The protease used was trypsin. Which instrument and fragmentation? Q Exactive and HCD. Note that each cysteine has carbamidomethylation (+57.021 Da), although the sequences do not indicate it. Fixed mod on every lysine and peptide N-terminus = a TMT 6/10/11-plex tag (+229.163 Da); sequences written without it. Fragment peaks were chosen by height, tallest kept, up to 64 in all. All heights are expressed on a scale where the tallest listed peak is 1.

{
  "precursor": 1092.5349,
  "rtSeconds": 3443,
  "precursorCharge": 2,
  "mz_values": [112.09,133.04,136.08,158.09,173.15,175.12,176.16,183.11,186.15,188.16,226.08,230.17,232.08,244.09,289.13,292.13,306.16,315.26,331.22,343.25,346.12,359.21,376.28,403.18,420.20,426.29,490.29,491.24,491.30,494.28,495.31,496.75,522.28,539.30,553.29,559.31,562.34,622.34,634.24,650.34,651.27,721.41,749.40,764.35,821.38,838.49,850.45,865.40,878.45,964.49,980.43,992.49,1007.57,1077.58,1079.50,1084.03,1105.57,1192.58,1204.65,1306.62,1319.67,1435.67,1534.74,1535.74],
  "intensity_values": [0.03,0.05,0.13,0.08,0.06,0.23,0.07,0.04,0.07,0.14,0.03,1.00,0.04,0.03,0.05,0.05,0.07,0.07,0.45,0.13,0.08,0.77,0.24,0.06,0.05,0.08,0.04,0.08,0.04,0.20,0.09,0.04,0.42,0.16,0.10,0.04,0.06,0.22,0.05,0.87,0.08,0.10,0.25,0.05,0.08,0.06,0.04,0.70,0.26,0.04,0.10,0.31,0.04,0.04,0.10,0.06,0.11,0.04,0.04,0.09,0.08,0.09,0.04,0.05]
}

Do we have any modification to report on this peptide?
No, nothing to report.

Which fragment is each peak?
whole tag 230.17; b3 650.34; b1 359.21; y7 865.40; a1 331.22; b2 522.28; b6 992.49; b5 878.45; b4 749.40; y1 175.12; a3 622.34; a2 494.28; imm(Y) 136.08; b7 1105.57; a4 721.41; y9 1079.50; y8 980.43; y11 1306.62; y12 1435.67; y4 491.24; y1-NH3 158.09; b9 1319.67; internal CAN 346.12; y5 651.27; y2 306.16; y3-NH3 403.18; parent-NH3 2+ 1084.03; internal YQ 292.13; y13 isotope 1535.74; imm(C(cam)) 133.04; y3 420.20; y6 764.35; y5-NH3 634.24; y2-NH3 289.13; internal CA 232.08; y13 1534.74; y10 1192.58; a5 850.45; b8 1204.65; a6 964.49; a7 1077.58; internal EN-H2O 226.08; internal EN 244.09; imm(R-NH3) 112.09

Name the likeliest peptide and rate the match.
EYQVENIVDTLCANMR (almost certain, 99%)

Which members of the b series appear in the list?
b1, b2, b3, b4, b5, b6, b7, b8 and b9.

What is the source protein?
Cullin-associated NEDD8-dissociated protein 2 (Cand2, Q6ZQ73), residues 81 to 96.

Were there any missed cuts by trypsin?
No.

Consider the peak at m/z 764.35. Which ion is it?
mz=764.35; ion=y6; description=the last 6 residues (LCANMR), charge 1+